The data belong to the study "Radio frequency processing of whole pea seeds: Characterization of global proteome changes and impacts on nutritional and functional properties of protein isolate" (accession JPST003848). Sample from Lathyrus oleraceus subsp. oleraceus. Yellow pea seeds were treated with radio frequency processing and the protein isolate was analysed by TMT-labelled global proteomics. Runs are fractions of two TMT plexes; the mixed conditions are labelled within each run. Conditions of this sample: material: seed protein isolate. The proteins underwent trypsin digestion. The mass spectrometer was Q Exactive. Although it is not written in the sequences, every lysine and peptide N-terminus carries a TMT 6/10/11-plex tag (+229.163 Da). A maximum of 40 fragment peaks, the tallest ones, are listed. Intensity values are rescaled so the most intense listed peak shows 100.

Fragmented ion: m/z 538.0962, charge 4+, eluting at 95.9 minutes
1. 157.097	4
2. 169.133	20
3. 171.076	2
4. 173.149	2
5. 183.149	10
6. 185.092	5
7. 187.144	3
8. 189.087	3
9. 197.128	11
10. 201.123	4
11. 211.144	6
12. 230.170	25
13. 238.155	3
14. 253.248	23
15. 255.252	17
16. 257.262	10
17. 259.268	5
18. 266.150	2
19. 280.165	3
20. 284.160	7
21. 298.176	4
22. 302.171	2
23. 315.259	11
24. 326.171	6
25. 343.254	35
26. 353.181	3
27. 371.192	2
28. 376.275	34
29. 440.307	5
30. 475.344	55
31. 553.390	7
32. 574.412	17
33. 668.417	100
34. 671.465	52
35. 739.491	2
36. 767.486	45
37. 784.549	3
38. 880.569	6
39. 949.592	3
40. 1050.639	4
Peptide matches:
  LPLDVISTLSPLPVVK - 0.50
  LPLDVISTISPLPVVK - 0.50
Peak annotations for the first candidate: 376.275 [y1] | 475.344 [y2] | 574.412 [y3] | 671.465 [y4] | 784.549 [y5] | 343.254 [b1] | 440.307 [b2] | 553.390 [b3] | 668.417 [b4] | 767.486 [b5] | 880.569 [b6] | 949.592 [b7-H2O] | 1050.639 [b8-H2O] | 315.259 [a1] | 739.491 [a5] | 157.097 [SP-CO internal] | 169.133 [PV-CO internal] | 171.076 [ST-H2O internal] | 183.149 [PL-CO internal] | 185.092 [SP internal] | 189.087 [ST internal] | 197.128 [PV internal] | 201.123 [IS internal] | 211.144 [PL internal] | 280.165 [LSP-H2O internal] | 284.160 [IST-H2O internal] | 298.176 [LSP internal] | 302.171 [IST internal] | 326.171 [PLD internal] | 230.170 [tag ion]